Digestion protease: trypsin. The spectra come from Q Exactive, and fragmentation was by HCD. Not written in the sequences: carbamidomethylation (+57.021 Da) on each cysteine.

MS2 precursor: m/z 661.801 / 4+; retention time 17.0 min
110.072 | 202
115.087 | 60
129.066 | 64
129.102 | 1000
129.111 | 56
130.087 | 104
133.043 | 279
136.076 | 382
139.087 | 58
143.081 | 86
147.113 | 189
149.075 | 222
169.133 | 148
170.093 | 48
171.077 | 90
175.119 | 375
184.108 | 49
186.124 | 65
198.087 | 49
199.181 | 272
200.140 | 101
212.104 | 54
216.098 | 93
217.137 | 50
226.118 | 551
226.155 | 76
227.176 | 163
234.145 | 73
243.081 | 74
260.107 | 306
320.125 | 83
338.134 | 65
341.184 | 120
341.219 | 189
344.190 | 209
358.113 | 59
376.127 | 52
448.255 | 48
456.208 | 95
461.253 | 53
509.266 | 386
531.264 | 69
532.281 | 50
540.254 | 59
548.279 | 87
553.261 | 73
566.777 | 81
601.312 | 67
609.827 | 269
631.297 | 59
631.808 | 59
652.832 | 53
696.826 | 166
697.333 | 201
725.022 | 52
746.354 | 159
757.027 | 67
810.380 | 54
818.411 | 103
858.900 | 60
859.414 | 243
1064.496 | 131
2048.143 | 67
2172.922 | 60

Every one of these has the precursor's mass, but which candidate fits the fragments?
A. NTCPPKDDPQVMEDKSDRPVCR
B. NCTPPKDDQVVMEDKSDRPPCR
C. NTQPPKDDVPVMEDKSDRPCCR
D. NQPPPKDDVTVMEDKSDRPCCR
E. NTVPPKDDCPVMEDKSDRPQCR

Option A, NTCPPKDDPQVMEDKSDRPVCR. Matched b and y ions stand at 13 for A, 4 for B, 3 for C, 1 for D and 4 for E.

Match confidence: secure, 99%
Ions assigned:
175.119 → y1
531.264 → y4
344.190 → y5^2
509.266 → y8^2
566.777 → y9^2
631.297 → y10^2
696.826 → y11^2
746.354 → y12^2
810.380 → y13^2
858.900 → y14^2
757.027 → y19^3
216.098 → b2
376.127 → b3
198.087 → b2-H2O
358.113 → b3-H2O
456.208 → PKDD internal
553.261 → PPKDD internal
133.043 → C(cam) immonium
697.333 → y11^2+i